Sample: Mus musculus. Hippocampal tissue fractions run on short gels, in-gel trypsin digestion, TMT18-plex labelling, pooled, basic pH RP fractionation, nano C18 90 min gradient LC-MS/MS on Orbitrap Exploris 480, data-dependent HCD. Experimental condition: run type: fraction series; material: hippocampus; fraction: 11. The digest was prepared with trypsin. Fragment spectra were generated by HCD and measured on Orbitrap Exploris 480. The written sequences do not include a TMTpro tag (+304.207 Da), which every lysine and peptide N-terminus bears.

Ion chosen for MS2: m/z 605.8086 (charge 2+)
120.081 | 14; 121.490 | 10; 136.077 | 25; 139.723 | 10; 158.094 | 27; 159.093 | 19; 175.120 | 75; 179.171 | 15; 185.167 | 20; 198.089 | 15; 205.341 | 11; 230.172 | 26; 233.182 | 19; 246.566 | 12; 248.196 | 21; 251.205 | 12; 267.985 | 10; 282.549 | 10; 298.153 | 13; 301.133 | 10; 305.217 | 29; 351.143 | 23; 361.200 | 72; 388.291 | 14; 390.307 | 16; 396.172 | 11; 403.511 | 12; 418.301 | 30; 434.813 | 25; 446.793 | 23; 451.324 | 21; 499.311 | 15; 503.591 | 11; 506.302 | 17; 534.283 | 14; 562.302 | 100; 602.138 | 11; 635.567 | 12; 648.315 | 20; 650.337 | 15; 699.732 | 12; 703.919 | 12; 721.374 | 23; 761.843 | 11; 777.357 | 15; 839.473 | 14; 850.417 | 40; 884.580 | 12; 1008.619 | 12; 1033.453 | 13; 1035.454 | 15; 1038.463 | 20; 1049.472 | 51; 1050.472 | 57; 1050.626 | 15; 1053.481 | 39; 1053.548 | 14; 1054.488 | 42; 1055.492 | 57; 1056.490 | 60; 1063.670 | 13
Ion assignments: 175.12 = y1, 361.20 = y2, 850.42 = b5, 305.22 = tag ion, 158.09 = y1-NH3, 721.37 = b4, 648.32 = y5, 159.09 = imm(W), 650.34 = b3, 777.36 = y6
Sequence: EESAEWR
ID confidence: secure
Modifications: only the fixed ones; Formula: C46[13C]7H80N12[15N]2O18; Monoisotopic mass: 1209.5951 Da; Matched intensity: 24%; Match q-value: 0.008; From protein: Cytospin-A (Specc1l, Q2KN98); Protein's organism: Mus musculus